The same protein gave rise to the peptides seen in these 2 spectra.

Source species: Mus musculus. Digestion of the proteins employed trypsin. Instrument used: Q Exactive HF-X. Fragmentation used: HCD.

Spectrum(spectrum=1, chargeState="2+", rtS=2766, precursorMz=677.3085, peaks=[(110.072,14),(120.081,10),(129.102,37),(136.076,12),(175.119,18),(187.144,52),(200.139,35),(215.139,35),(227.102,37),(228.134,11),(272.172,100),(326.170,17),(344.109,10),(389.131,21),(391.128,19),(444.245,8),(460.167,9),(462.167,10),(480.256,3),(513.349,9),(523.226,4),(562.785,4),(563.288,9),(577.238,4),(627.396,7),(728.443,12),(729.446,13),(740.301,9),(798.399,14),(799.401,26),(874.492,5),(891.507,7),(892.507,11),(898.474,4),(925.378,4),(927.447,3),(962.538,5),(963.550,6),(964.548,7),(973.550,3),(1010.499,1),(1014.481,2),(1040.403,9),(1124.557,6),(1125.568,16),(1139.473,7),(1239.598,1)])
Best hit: TLVDNAYSCDPR
Estimated probability: 0.99
Peak annotations:
272.172	y2
187.144	a2
215.139	b2
175.119	y1
136.076	Y immonium
1040.403	y9
740.301	y6
1139.473	y10
577.238	y5
925.378	y8

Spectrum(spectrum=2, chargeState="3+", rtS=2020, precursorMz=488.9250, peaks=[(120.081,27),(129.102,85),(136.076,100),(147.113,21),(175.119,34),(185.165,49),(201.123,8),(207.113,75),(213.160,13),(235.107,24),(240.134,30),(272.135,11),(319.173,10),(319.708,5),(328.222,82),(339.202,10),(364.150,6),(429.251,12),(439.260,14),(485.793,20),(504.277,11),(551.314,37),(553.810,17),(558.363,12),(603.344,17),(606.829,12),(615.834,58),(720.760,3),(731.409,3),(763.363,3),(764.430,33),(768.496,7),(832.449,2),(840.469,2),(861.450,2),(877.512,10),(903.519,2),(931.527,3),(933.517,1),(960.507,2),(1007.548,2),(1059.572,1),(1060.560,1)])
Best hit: AYEMLSDPVKRR
Estimated probability: 0.99
Peak annotations:
136.076	Y immonium
328.222	y5 2+
207.113	a2
615.834	y10 2+
551.314	y9 2+
175.119	y1
235.107	b2
485.793	y8 2+
429.251	y7 2+
606.829	y10-H2O 2+
201.123	internal LS
364.150	b3
319.708	y5-NH3 2+
840.469	y7-NH3

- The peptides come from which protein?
  DnaJ homolog subfamily C member 2 (Dnajc2, P54103).

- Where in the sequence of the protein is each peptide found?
  AYEMLSDPVKRR (144-155), TLVDNAYSCDPR (268-279).

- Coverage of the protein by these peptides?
  That is 24 of 621 residues, so 4%.